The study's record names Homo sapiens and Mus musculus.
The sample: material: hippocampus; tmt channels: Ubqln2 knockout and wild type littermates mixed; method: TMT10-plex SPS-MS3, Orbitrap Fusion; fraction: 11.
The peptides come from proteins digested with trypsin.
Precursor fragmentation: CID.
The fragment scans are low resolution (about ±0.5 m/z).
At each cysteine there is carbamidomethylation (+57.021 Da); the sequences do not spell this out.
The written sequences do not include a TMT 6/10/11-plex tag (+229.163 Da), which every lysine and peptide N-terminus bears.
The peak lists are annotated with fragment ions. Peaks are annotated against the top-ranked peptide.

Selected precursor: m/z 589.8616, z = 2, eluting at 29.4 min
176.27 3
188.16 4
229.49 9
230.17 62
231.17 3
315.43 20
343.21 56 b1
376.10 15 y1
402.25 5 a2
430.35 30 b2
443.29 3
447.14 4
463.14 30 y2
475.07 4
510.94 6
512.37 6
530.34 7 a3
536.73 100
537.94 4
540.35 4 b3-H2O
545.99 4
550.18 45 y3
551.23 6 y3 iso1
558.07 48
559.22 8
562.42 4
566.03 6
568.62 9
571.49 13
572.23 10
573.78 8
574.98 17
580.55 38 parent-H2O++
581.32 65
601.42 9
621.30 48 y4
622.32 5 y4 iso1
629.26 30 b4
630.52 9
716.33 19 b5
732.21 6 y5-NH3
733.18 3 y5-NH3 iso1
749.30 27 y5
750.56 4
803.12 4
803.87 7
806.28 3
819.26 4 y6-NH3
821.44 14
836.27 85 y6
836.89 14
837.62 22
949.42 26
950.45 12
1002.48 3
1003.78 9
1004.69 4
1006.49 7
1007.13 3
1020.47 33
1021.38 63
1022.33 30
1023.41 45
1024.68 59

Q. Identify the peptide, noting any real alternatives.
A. LSQASSK, probability 0.99